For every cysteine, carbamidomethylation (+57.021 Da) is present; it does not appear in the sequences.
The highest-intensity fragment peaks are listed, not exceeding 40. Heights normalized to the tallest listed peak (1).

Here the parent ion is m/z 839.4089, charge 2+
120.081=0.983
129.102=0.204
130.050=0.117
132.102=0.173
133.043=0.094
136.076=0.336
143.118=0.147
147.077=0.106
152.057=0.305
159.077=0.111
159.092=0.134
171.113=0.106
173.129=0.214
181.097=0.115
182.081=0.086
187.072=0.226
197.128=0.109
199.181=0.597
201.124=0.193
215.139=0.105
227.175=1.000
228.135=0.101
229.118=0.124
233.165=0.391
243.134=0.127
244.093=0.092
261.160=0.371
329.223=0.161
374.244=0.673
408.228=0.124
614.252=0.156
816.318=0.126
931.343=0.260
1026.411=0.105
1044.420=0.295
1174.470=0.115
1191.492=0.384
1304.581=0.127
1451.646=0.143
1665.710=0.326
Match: ILFIFIDSDHTDNQ
Match confidence: 99%
Formula: C76H112N18O25
Monoisotopic mass: 1676.8046 Da
Explained intensity: 67%
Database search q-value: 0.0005
Taxon: Mus musculus
Measured neutral mass: 1676.803 Da
Specificity: one end was not made by the enzyme
Ions assigned: {"b2": 227.18, "F immonium": 120.08, "b3": 374.24, "a2": 199.18, "internal-LF-CO": 233.17, "y10": 1191.49, "internal-LF": 261.16, "y9": 1044.42, "y8": 931.34, "internal-ID-CO": 201.12, "y5": 614.25, "y12": 1451.65, "y11": 1304.58, "y7": 816.32, "internal-ID": 229.12, "internal-FIF": 408.23, "y1-NH3": 130.05, "y10-NH3": 1174.47, "y1": 147.08, "y9-H2O": 1026.41, "y2-NH3": 244.09}

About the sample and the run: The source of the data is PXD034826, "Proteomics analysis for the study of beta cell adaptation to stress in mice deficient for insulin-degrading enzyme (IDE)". Origin (species): Mus musculus. The study asks how deficiency of insulin-degrading enzyme (IDE) affects protein homeostasis and the unfolded protein response in pancreatic beta cells. Islets from three IDE knockout and three wild-type non-obese diabetic (NOD) mice were compared by label-free proteomics, each sample injected three times. The sample: strain: NOD; material: pancreatic islets. Protease: trypsin. The instrument used was timsTOF. Multiply charged fragments may be listed at their singly charged m/z, since the data were charge-deconvoluted.